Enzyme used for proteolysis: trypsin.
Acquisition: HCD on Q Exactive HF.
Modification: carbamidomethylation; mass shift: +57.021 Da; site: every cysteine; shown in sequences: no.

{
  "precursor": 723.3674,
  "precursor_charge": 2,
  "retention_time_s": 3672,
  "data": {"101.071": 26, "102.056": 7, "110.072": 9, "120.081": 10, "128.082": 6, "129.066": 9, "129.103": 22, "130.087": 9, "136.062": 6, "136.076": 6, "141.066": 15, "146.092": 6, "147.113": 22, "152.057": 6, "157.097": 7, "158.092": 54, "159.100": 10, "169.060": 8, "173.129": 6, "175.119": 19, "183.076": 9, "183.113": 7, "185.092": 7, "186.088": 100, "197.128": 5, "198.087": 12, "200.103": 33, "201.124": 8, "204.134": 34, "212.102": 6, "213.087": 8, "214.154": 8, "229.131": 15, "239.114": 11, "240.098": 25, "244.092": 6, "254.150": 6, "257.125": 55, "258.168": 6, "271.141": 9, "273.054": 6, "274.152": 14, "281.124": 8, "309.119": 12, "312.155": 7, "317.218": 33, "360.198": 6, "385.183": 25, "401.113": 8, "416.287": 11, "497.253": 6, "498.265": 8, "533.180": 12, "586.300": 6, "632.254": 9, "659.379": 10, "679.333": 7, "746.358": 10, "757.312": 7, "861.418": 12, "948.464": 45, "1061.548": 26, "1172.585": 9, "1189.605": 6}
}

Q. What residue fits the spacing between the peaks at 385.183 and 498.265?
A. gap=113.082; residue=leucine or isoleucine (L/I); residue mass=113.084

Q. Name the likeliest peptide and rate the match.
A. NAAQISSDNEVLGK (99%)

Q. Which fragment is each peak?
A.
101.071	Q immonium
102.056	E immonium
129.103	y1-H2O
130.087	y1-NH3
147.113	y1
158.092	a2
169.060	b2-NH3
173.129	internal IS-CO
183.113	internal IS-H2O
186.088	b2
200.103	internal AQ
201.124	internal IS
204.134	y2
229.131	a3
239.114	b3-H2O
240.098	b3-NH3
244.092	internal NE
257.125	b3
271.141	internal AAQ
317.218	y3
385.183	b4
416.287	y4
498.265	b5
586.300	y11-H2O++
659.379	y6
948.464	y9
1061.548	y10
1172.585	y11-NH3
1189.605	y11

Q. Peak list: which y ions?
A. y1, y2, y3, y4, y6, y9, y10 and y11.

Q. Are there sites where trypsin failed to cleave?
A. Missed cleavages: none.

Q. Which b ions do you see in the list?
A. b2, b3, b4 and b5.